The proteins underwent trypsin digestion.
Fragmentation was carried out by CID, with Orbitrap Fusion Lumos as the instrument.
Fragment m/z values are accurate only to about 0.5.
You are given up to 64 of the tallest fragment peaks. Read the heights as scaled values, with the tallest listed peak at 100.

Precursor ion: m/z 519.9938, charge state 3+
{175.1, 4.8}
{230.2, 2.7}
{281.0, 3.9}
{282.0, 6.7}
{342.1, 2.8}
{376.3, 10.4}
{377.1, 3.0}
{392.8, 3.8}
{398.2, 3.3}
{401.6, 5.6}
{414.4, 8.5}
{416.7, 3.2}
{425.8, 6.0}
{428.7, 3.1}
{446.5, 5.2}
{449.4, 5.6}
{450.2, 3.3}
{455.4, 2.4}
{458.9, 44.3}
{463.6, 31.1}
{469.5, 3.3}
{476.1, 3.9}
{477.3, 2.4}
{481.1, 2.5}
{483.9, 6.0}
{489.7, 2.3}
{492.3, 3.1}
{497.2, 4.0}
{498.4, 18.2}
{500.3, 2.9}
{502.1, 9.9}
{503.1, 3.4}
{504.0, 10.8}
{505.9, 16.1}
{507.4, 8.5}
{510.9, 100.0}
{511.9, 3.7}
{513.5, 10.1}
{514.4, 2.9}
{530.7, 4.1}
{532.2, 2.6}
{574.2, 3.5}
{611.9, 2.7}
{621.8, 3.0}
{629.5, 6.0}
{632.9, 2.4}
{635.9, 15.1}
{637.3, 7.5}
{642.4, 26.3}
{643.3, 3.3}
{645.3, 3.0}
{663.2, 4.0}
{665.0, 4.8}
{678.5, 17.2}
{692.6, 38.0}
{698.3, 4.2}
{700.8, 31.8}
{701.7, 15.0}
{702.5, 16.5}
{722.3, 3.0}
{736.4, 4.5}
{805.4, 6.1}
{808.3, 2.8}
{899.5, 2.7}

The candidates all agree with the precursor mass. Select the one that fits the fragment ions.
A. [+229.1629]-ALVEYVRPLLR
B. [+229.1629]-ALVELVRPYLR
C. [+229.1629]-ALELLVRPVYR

Candidate A.

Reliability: very high, 99%
Assigned peaks: y1 = 175.1 | b2 = 414.4 | y7^2+ = 458.9 | y4 = 498.4 | b3 = 513.5 | b3 13C = 514.4 | y10^2+ = 629.5 | b9^2+ = 635.9 | b4 = 642.4 | b4 13C = 643.3 | b10^2+ = 692.6